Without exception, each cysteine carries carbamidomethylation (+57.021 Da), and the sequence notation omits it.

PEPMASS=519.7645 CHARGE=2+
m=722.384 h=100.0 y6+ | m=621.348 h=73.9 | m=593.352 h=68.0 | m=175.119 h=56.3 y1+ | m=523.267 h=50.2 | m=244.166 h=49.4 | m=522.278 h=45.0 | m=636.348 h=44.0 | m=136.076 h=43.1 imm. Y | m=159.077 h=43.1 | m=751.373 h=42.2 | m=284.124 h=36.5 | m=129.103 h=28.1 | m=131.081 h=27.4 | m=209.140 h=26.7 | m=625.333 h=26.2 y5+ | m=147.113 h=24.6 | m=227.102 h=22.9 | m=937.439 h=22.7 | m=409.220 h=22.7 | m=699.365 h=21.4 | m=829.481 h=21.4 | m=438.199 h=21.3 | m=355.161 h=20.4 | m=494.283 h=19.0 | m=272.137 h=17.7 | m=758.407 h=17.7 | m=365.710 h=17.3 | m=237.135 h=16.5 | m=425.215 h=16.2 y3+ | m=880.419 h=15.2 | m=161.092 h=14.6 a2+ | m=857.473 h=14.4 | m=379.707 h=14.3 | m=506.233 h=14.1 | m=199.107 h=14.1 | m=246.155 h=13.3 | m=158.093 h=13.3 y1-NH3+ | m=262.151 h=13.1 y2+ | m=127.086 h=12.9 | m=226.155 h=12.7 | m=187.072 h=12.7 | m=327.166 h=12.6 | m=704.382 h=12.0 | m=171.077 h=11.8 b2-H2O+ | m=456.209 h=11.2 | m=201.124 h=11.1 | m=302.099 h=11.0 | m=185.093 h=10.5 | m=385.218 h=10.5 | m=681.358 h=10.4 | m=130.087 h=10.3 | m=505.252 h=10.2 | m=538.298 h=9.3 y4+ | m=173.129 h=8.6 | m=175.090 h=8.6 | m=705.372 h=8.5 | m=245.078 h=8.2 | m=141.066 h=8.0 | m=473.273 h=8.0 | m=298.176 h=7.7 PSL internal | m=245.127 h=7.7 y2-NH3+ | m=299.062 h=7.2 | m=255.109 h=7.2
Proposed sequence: TSQPSLYSR [99%]
Mods: none; Calculated monoisotopic mass: 1037.5142 Da; Mass error: +0.3 ppm; Explained intensity: 23%; Bonds covered: 6 of 8; Organism: Proteus mirabilis; Measured neutral mass: 1037.514 Da
Apparently also in the isolation window: RDIHVHVPEGATPK [z=3] - y1+ at 147.113, y2+ at 244.166, b2+ at 272.137, b3+ at 385.218, y5+ at 473.273, b4+ at 522.278, b5+ at 621.348, y7+ at 699.365, b6+ at 758.407, b7+ at 857.473

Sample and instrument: Species listed for the study: Candida albicans and Proteus mirabilis HI4320. Sample details: strain: HI4320; medium: KBM cell culture medium; treatment: none (unconditioned medium); time: 5 h. Enzymatic digestion was performed using trypsin. Instrument | Q Exactive HF.